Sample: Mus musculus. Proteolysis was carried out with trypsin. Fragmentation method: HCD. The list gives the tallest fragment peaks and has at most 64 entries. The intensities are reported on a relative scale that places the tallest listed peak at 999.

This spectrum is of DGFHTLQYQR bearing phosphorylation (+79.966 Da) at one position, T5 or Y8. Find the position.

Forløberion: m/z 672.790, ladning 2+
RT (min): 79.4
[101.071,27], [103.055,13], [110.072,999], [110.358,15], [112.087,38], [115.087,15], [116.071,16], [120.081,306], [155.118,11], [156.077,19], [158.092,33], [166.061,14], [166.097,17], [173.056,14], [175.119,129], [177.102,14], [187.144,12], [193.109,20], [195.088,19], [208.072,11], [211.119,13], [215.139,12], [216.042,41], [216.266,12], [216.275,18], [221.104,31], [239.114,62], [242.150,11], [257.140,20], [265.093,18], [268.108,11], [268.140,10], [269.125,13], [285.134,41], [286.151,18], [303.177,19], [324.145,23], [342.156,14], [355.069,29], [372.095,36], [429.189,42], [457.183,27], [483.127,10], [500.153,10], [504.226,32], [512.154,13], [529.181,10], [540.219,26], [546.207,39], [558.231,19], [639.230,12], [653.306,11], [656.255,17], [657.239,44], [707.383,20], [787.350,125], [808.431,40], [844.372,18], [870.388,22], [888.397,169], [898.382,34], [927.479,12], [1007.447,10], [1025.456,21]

The location is Y8: DGFHTLQY(+79.97)QR. y3 at 546.207, b5 at 558.231 and y5 at 787.350 will fit Y8 but will not fit T5.

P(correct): 0.99
Interpreted peaks:
immonium H 110.072
immonium F 120.081
y6 888.397
y1 175.119
y5 787.350
int. HT 239.114
y4-NH3 657.239
a4 429.189
int. FH 285.134
immonium Y(ph) 216.042
y3 546.207
immonium R-NH3 112.087
int. QY(+79.97) 372.095
y1-NH3 158.092
y7-H2O(2+) 504.226
int. HT-H2O 221.104
b4 457.183
immonium Q 101.071
b5-H2O 540.219
y6-H2O 870.388
y7 1025.456
int. FH-CO 257.140
y2 303.177
b5 558.231
y2-NH3 286.151
y4-H2O 656.255
b2 173.056
int. GFH 342.156
int. HT-CO 211.119
int. TL-CO 187.144
int. TL 215.139
b6-H2O 653.306
int. LQ 242.150
y3-NH3 529.181
y7-H2O 1007.447
int. QY(+79.97)Q 500.153